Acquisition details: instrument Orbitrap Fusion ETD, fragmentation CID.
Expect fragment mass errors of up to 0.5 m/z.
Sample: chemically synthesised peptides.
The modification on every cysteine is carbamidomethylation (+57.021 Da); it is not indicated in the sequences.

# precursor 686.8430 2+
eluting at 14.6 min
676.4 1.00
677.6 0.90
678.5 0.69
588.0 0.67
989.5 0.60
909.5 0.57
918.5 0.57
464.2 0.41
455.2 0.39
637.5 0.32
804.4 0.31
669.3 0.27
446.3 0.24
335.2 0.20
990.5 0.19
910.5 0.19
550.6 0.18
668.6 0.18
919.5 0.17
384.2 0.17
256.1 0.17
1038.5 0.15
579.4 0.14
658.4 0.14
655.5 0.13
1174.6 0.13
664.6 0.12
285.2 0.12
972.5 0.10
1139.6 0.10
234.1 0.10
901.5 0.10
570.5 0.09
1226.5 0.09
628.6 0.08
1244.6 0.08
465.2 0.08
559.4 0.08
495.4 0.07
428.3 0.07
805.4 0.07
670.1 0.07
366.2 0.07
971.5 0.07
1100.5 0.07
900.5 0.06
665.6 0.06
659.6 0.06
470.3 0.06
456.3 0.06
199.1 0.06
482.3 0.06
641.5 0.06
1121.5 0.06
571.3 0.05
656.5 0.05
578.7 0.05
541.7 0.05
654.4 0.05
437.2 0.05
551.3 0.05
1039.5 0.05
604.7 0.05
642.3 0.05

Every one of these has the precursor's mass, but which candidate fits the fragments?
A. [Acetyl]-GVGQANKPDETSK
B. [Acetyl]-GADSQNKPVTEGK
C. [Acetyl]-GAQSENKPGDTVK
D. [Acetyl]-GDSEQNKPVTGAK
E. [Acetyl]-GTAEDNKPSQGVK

Candidate A.

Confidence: probable
Ion assignments:
234.1 → y2
335.2 → y3
464.2 → y4
579.4 → y5
676.4 → y6
804.4 → y7
918.5 → y8
989.5 → y9
495.4 → y9^2+
559.4 → y10^2+
1174.6 → y11
588.0 → y11^2+
637.5 → y12^2+
199.1 → b2
256.1 → b3
384.2 → b4
455.2 → b5
909.5 → b9
1038.5 → b10
1139.6 → b11
570.5 → b11^2+
1226.5 → b12
446.3 → y4-H2O
658.4 → y6-H2O
900.5 → y8-H2O
901.5 → y8-NH3
971.5 → y9-H2O
972.5 → y9-NH3
1100.5 → y10-NH3
366.2 → b4-H2O
437.2 → b5-H2O
551.3 → b6-H2O
1121.5 → b11-H2O
669.3 → a7
677.6 → precursor-H2O^2+
456.3 → b5 isotope
465.2 → y4 isotope
659.6 → y6-H2O isotope
805.4 → y7 isotope
910.5 → b9 isotope
919.5 → y8 isotope
990.5 → y9 isotope
1039.5 → b10 isotope